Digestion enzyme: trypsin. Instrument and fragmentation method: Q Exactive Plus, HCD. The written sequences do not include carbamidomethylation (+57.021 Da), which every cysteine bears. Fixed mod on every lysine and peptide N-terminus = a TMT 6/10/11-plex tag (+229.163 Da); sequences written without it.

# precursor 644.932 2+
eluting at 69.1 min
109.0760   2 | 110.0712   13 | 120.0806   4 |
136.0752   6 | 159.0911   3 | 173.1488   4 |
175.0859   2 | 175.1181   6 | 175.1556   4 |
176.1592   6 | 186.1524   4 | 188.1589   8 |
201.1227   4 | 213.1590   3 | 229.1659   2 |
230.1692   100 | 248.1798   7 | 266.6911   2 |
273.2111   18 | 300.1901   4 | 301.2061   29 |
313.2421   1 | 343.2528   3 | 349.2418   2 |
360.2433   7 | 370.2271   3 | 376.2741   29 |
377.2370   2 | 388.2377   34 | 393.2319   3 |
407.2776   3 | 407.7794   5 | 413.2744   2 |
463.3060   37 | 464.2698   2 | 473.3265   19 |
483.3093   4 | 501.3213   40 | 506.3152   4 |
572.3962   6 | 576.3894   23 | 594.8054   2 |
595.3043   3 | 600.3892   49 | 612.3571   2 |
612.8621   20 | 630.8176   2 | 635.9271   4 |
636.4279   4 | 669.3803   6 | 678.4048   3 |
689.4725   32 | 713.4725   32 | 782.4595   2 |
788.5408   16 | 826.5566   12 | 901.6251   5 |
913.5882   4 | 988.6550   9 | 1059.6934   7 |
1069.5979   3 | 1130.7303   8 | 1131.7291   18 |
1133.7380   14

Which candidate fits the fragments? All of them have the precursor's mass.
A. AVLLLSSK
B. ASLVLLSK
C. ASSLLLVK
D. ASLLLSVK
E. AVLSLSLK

B fits best. Compare the matched b and y ions: 6 for A, 14 for B, 6 for C, 8 for D and 8 for E.

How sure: 99%
Interpreted peaks: 201.12: SL internal | 213.16: LV internal | 230.17: intact tag | 273.21: a1 | 300.19: SLV internal | 301.21: b1 | 360.24: a2 | 370.23: b2-H2O | 376.27: y1 | 388.24: b2 | 413.27: SLVL internal | 463.31: y2 | 473.33: a3 | 483.31: b3-H2O | 501.32: b3 | 572.40: a4 | 576.39: y3 | 600.39: b4 | 635.93: prec-H2O(2+) | 636.43: prec-H2O(2+)+i | 689.47: y4 | 713.47: b5 | 788.54: y5 | 826.56: b6 | 901.63: y6 | 913.59: b7 | 988.66: y7